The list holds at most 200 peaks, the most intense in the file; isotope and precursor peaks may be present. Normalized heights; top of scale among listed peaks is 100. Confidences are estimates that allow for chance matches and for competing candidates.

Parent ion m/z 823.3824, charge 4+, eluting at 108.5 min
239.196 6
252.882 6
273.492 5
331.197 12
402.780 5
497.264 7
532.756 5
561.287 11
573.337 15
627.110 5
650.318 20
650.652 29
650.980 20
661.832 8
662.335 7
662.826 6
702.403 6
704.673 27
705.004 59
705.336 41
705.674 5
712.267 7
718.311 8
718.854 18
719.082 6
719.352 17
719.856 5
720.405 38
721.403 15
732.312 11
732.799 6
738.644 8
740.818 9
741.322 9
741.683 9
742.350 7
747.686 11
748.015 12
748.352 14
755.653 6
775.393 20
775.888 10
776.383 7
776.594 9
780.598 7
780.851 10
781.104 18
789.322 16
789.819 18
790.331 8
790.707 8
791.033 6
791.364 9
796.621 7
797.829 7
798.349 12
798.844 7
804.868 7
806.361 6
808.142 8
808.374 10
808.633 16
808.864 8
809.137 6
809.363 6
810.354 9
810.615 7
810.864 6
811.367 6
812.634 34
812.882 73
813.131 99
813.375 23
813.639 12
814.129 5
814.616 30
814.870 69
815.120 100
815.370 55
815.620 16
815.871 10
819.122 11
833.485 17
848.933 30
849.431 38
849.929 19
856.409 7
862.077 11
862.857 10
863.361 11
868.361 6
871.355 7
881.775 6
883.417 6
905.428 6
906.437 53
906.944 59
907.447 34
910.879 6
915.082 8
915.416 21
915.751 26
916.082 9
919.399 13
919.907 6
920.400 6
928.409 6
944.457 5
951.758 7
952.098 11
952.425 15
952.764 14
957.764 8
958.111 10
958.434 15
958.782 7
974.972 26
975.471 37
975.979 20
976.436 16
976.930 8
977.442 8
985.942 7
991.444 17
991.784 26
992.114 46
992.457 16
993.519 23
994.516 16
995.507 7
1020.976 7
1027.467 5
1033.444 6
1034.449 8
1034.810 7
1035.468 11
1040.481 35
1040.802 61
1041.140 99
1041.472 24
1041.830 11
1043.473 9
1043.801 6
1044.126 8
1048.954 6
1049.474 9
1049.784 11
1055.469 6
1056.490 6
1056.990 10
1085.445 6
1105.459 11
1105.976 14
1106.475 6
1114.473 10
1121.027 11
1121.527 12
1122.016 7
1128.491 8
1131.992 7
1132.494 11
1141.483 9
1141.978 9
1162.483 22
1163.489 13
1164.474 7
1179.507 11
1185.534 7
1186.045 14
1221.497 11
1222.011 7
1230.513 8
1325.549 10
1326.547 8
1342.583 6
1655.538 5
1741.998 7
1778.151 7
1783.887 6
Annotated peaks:
331.197	y3 +PSK
573.337	y5 +NK
720.405	y6 +F
833.485	y7 +L
993.519	y8 +C[Carbamidomethyl]
497.264	y8++
561.287	y10++ +GA
661.832	y13++ +SGG
718.854	y14++ +N
775.393	y15++ +L
848.933	y16++ +F
906.437	y17++ +D
974.972	y18++ +H
650.318	y18+++
1056.490	y19++ +Y
704.673	y19+++
1121.027	y20++ +E
747.686	y20+++
1185.534	y21++ +E
790.707	y21+++
915.082	y24+++ +C[Carbamidomethyl]NV
957.764	y25+++ +Q
991.444	y26+++ +T
1040.481	y27+++ +F
1179.507	b9
1342.583	b10 +Y
797.829	b12++ +HD
871.355	b13++ +F
702.403	y6-H2O
1033.444	b8-NH3
1162.483	b9-NH3
1325.549	b10-NH3
789.322	b12-NH3++
862.857	b13-NH3++
919.399	b14-NH3++
1105.459	b19-NH3++
819.122	p-NH3++++
650.652	y18+++ isotope
662.335	y13++ isotope
705.004	y19+++ isotope
705.336	y19+++ 2nd isotope
705.674	y19+++ 3rd isotope
719.352	y14++ isotope
719.856	y14++ 2nd isotope
721.403	y6 isotope
748.015	y20+++ isotope
748.352	y20+++ 2nd isotope
789.819	b12-NH3++ isotope
849.431	y16++ isotope
849.929	y16++ 2nd isotope
863.361	b13-NH3++ isotope
906.944	y17++ isotope
907.447	y17++ 2nd isotope
915.416	y24+++ isotope
915.751	y24+++ 2nd isotope
916.082	y24+++ 3rd isotope
919.907	b14-NH3++ isotope
975.471	y18++ isotope
975.979	y18++ 2nd isotope
991.784	y26+++ isotope
992.114	y26+++ 2nd isotope
992.457	y26+++ 3rd isotope
994.516	y8 isotope
1056.990	y19++ isotope
1121.527	y20++ isotope
1163.489	b9-NH3 isotope
1186.045	y21++ isotope
1326.547	b10-NH3 isotope
Best candidate: [Carbamyl]-KFTQC[Carbamidomethyl]NVEEYHDFLNSGGGAC[Carbamidomethyl]LFNKPSK - 0.50 or K[Carbamyl]FTQC[Carbamidomethyl]NVEEYHDFLNSGGGAC[Carbamidomethyl]LFNKPSK - 0.20 or none of these - 0.30
The fragments leave the site open.
Observed mass: 3289.500 Da

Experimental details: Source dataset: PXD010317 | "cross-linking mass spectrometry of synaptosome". Sample source (organism): Mus musculus. The sample: run type: fraction series; strain: C57BL/6; material: cerebellum; extract: synaptosome fraction; treatment: DSSO cross-linking; fraction: SCX fraction 17. For digestion, trypsin was used. Spectra were acquired by CID fragmentation; the instrument was LTQ Orbitrap Elite.